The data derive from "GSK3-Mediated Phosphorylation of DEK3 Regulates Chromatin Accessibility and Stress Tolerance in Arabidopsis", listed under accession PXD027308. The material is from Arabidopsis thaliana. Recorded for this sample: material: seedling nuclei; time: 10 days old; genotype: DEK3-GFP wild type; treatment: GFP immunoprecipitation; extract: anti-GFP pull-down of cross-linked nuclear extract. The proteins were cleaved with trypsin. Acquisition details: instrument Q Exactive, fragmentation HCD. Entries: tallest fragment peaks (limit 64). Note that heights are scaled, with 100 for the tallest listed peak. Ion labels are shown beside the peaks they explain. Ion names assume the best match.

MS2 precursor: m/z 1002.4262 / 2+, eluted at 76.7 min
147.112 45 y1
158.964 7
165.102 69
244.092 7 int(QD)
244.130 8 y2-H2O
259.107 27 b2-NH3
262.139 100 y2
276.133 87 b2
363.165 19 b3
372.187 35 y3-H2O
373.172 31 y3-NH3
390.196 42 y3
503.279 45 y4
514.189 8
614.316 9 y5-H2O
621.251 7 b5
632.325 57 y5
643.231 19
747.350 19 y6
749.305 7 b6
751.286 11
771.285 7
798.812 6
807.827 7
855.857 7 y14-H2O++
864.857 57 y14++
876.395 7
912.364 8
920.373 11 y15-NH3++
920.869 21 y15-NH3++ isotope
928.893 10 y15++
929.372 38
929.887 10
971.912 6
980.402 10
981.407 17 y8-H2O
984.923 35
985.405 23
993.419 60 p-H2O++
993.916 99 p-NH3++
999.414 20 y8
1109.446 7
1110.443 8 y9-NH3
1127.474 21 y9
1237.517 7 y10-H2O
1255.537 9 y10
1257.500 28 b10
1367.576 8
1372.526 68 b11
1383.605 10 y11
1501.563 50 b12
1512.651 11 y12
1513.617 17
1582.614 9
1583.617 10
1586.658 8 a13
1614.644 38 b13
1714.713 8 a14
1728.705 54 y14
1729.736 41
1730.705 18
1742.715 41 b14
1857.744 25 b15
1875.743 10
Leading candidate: FQSEEQQQTEDELQDK plus a sodium ion in place of a proton (+21.982 Da), site not determined
Match probability: 0.90
Organism: Bos taurus